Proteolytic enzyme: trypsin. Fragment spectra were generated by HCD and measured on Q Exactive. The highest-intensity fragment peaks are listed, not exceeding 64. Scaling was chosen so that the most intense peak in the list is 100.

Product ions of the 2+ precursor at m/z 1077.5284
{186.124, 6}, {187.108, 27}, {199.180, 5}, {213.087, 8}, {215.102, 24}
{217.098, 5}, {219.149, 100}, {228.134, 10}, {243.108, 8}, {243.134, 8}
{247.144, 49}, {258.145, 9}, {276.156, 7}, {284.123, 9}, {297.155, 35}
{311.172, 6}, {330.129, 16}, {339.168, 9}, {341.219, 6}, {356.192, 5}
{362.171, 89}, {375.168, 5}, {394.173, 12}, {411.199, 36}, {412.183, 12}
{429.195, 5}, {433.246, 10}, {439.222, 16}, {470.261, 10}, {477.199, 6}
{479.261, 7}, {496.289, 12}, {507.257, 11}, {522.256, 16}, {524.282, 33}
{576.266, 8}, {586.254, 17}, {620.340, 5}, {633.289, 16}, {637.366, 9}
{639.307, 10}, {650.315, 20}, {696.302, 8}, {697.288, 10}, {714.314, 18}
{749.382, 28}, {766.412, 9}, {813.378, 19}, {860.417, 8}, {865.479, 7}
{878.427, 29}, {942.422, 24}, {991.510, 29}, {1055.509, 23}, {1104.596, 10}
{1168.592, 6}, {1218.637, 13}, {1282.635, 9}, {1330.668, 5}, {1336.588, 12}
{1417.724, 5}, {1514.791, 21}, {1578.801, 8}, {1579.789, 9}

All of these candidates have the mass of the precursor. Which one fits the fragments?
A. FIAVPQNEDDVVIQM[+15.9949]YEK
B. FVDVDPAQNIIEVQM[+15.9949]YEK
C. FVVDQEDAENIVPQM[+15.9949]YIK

B: FVDVDPAQNIIEVQM[+15.9949]YEK.

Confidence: 99%
Assigned peaks: internal-VD-CO (187.108), internal-DP (213.087), internal-VD (215.102), a2 (219.149), internal-NI (228.134), internal-QN (243.108), internal-IE (243.134), b2 (247.144), y2-H2O (258.145), y2 (276.156), internal-DPA (284.123), internal-PAQ (297.155), internal-DVD (330.129), internal-NII (341.219), internal-QNI (356.192), b3 (362.171), internal-VQM[+15.9949] (375.168), internal-PAQN (411.199), internal-DPAQ (412.183), internal-VDVD (429.195), y3 (439.222), internal-NIIE (470.261), y4-CH4SO (522.256), internal-PAQNI (524.282), b5 (576.266), y4 (586.254), internal-PAQNII (637.366), y5-CH4SO (650.315), y5-H2O (696.302), y5-NH3 (697.288), y5 (714.314), y6-CH4SO (749.382), y6 (813.378), y7-CH4SO (878.427), y7 (942.422), y8-CH4SO (991.510), y8 (1055.509), y9-CH4SO (1104.596), y9 (1168.592), y10-CH4SO (1218.637), y10 (1282.635), y12-CH4SO (1417.724), y13-CH4SO (1514.791)